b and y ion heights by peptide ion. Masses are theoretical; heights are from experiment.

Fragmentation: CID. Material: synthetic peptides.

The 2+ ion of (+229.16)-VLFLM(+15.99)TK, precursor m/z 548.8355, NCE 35
248.160[48] (y2)
254.644[9] (y4²⁺)
329.239[32] (b1)
384.720[4] (y6²⁺)
395.196[11] (y3)
442.323[30] (b2)
508.280[70] (y4)
589.391[63] (b3)
655.348[10] (y5)
702.475[100] (b4)
768.432[33] (y6)
849.511[78] (b5)
950.558[46] (b6)

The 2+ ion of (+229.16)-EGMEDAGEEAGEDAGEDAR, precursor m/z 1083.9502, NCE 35
359.213[5] (b1)
361.183[3] (y3)
416.234[4] (b2)
547.247[10] (y5)
618.284[60] (y6)
676.317[13] (b4)
733.311[11] (y7)
791.344[100] (b5)
862.354[14] (y8)
919.375[17] (y9)
990.412[21] (y10)
1048.445[20] (b8)
1119.455[12] (y11)
1177.488[25] (b9)
1248.525[16] (b10)
1305.547[16] (b11)
1376.556[64] (y14)
1434.589[12] (b12)
1491.583[9] (y15)
1549.616[56] (b13)
1620.626[6] (y16)
1677.675[1] (b15)
1751.666[1] (y17)
1806.717[4] (b16)
1808.688[7] (y18)
1921.744[35] (b17)
1992.781[3] (b18)

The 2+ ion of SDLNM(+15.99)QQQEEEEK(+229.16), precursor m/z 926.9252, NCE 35
316.150[5] (b3)
376.276[53] (y1)
430.193[12] (b4)
505.318[59] (y2)
577.229[19] (b5)
634.361[68] (y3)
705.287[25] (b6)
712.332[57] (y9²⁺)
763.404[99] (y4)
769.354[82] (y10²⁺)
825.896[81] (y11²⁺)
833.346[43] (b7)
883.409[27] (y12²⁺)
892.446[100] (y5)
961.404[21] (b8)
1020.505[91] (y6)
1090.447[36] (b9)
1148.563[84] (y7)
1219.490[17] (b10)
1276.622[61] (y8)
1348.532[21] (b11)
1423.657[7] (y9)
1477.575[33] (b12)

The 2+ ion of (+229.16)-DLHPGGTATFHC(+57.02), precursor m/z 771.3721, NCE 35
316.107[12] (y2)
345.197[19] (b1)
368.658[1] (y6²⁺)
403.722[2] (b6²⁺)
454.245[3] (b7²⁺)
458.281[14] (b2)
463.176[5] (y3)
474.206[4] (y9²⁺)
489.764[6] (b8²⁺)
540.288[6] (b9²⁺)
542.735[2] (y10²⁺)
564.224[5] (y4)
595.340[62] (b3)
599.277[9] (y11²⁺)
613.822[9] (b10²⁺)
635.261[8] (y5)
682.351[83] (b11²⁺)
692.393[11] (b4)
736.308[21] (y6)
749.414[100] (b5)
793.330[9] (y7)
806.436[4] (b6)
850.351[6] (y8)
907.484[4] (b7)
947.404[61] (y9)
978.521[9] (b8)
1079.568[13] (b9)
1084.463[7] (y10)
1197.547[14] (y11)
1226.637[26] (b10)
1363.696[2] (b11)

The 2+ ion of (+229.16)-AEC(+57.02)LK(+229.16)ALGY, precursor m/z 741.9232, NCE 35
301.207[5] (b1)
430.250[11] (b2)
530.815[40] (b5²⁺)
566.333[59] (b6²⁺)
590.281[6] (b3)
622.875[100] (b7²⁺)
651.386[65] (b8²⁺)
703.365[7] (b4)
780.482[8] (y5)
893.566[6] (y6)
1053.596[14] (y7)
1060.623[3] (b5)
1131.660[1] (b6)
1182.639[9] (y8)

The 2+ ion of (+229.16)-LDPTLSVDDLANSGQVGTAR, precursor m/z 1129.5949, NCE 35
343.254[6] (b1)
404.225[4] (y4)
458.281[72] (b2)
503.294[3] (y5)
631.352[2] (y6)
656.382[6] (b4)
688.374[3] (y7)
769.466[7] (b5)
775.406[7] (y8)
856.498[7] (b6)
889.449[9] (y9)
955.566[5] (b7)
958.471[1] (y19²⁺)
960.486[9] (y10)
1070.593[32] (b8)
1073.570[45] (y11)
1185.620[32] (b9)
1188.597[38] (y12)
1298.704[5] (b10)
1303.624[14] (y13)
1369.741[8] (b11)
1402.692[7] (y14)
1483.784[5] (b12)
1489.724[14] (y15)
1570.816[2] (b13)
1602.808[6] (y16)
1627.838[1] (b14)
1755.896[2] (b15)
1800.909[100] (y18)
1854.965[3] (b16)
1915.936[8] (y19)

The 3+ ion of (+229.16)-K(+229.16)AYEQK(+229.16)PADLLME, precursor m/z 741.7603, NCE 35
279.101[2] (y2)
411.268[2] (b3²⁺)
475.789[6] (b4²⁺)
539.818[2] (b5²⁺)
573.326[100] (y8²⁺)
587.428[2] (b1)
658.465[2] (b2)
718.447[23] (b6²⁺)
783.408[2] (y11²⁺)
788.386[5] (y7)
802.492[3] (b8²⁺)
860.006[25] (b9²⁺)
916.548[21] (b10²⁺)
950.571[1] (b4)
973.090[41] (b11²⁺)
1038.610[6] (b12²⁺)

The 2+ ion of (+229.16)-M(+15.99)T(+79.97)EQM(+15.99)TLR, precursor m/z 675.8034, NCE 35
288.203[8] (y2)
377.206[7] (b1)
389.251[12] (y3)
397.197[11] (y6²⁺)
536.286[11] (y4)
558.220[26] (b2)
664.345[17] (y5)
687.262[8] (b3)
793.387[100] (y6)
815.321[12] (b4)
962.356[6] (b5)
974.401[3] (y7)
1176.488[4] (b7)

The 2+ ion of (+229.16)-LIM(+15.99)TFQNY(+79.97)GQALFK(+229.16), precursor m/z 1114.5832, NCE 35
343.254[42] (b1)
376.276[78] (y1)
456.338[91] (b2)
523.344[100] (y2)
568.291[3] (y7²⁺)
603.374[37] (b3)
625.313[2] (y8²⁺)
636.428[58] (y3)
689.342[2] (y9²⁺)
704.421[34] (b4)
707.465[64] (y4)
762.876[3] (y10²⁺)
813.400[7] (y11²⁺)
835.524[23] (y5)
851.490[61] (b5)
886.918[4] (y12²⁺)
892.545[74] (y6)
943.460[3] (y13²⁺)
979.548[68] (b6)
1093.591[39] (b7)
1135.575[29] (y7)
1249.618[76] (y8)
1336.621[26] (b8)
1377.677[5] (y9)
1393.642[10] (b9)
1521.701[23] (b10)
1524.745[52] (y10)
1592.738[29] (b11)
1625.793[66] (y11)
1705.822[44] (b12)
1772.828[41] (y12)
1852.891[37] (b13)
1885.912[17] (y13)

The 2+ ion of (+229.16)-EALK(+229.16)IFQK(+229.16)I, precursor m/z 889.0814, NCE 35
359.213[9] (b1)
430.250[9] (b2)
489.360[14] (y2)
507.342[2] (b5²⁺)
543.334[10] (b3)
580.876[2] (b6²⁺)
617.418[18] (y3)
644.905[11] (b7²⁺)
674.460[23] (y7²⁺)
709.979[55] (y8²⁺)
764.487[30] (y4)
823.534[100] (b8²⁺)
877.571[21] (y5)
900.592[23] (b4)
1013.676[22] (b5)
1160.744[10] (b6)
1234.829[15] (y6)
1288.803[15] (b7)
1347.913[6] (y7)
1418.950[11] (y8)

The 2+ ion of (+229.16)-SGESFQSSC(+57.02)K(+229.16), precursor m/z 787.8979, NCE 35
317.202[17] (b1)
374.224[11] (b2)
376.276[37] (y1)
503.266[65] (b3)
536.306[21] (y2)
590.298[34] (b4)
601.290[2] (y8²⁺)
623.338[38] (y3)
629.800[6] (y9²⁺)
710.370[79] (y4)
737.367[32] (b5)
838.429[36] (y5)
865.425[40] (b6)
952.457[23] (b7)
985.497[32] (y6)
1039.489[13] (b8)
1072.529[100] (y7)
1199.520[14] (b9)
1201.572[5] (y8)
1258.594[44] (y9)

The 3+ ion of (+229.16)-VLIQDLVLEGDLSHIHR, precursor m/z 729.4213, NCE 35
312.178[17] (y2)
329.239[17] (b1)
381.722[17] (y6²⁺)
425.262[33] (y3)
442.323[33] (b2)
467.746[8] (y8²⁺)
532.268[17] (y9²⁺)
555.407[58] (b3)
562.321[67] (y4)
588.810[42] (y10²⁺)
638.344[25] (y11²⁺)
649.353[67] (y5)
683.465[25] (b4)
694.886[33] (y12²⁺)
752.399[17] (y13²⁺)
762.437[17] (y6)
798.492[100] (b5)
816.429[8] (y14²⁺)
872.971[42] (y15²⁺)
877.464[25] (y7)
881.501[42] (b14²⁺)
911.576[67] (b6)
929.513[25] (y16²⁺)
934.485[67] (y8)
938.043[33] (b15²⁺)
1006.573[67] (b16²⁺)
1010.645[67] (b7)
1063.528[58] (y9)
1123.729[8] (b8)
1176.612[33] (y10)
1424.820[8] (b11)

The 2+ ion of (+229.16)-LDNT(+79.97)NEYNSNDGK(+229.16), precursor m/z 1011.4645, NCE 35
343.254[8] (b1)
376.276[18] (y1)
432.225[6] (y6²⁺)
433.297[100] (y2)
458.281[63] (b2)
548.324[7] (y3)
572.324[15] (b3)
578.278[4] (y8²⁺)
635.299[4] (y9²⁺)
662.367[8] (y4)
725.806[1] (y10²⁺)
749.399[21] (y5)
753.338[17] (b4)
782.828[11] (y11²⁺)
840.341[3] (y12²⁺)
863.442[27] (y6)
867.381[10] (b5)
996.424[17] (b6)
1026.505[25] (y7)
1155.548[16] (y8)
1159.487[14] (b7)
1269.591[67] (y9)
1273.530[13] (b8)
1360.562[1] (b9)
1450.605[1] (y10)
1474.605[7] (b10)
1564.648[16] (y11)
1589.632[48] (b11)
1646.653[5] (b12)
1679.675[4] (y12)

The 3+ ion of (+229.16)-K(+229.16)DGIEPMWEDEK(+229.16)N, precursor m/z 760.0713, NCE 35
294.218[3] (b1²⁺)
351.731[55] (b2²⁺)
380.242[8] (b3²⁺)
436.784[20] (b4²⁺)
490.319[10] (y2)
501.305[100] (b5²⁺)
525.259[2] (y6²⁺)
549.832[20] (b6²⁺)
587.428[20] (b1)
590.779[3] (y7²⁺)
615.352[47] (b7²⁺)
619.361[22] (y3)
639.305[17] (y8²⁺)
702.455[40] (b2)
703.827[17] (y9²⁺)
708.391[23] (b8²⁺)
734.388[27] (y4)
772.913[17] (b9²⁺)
788.879[2] (y11²⁺)
830.426[43] (b10²⁺)
846.393[17] (y12²⁺)
863.431[23] (y5)
872.561[13] (b4)
894.948[20] (b11²⁺)
1001.603[48] (b5)
1049.510[18] (y6)
1073.577[3] (b12²⁺)
1180.551[2] (y7)
1229.696[5] (b7)
1277.603[25] (y8)
1406.646[2] (y9)
1576.751[7] (y11)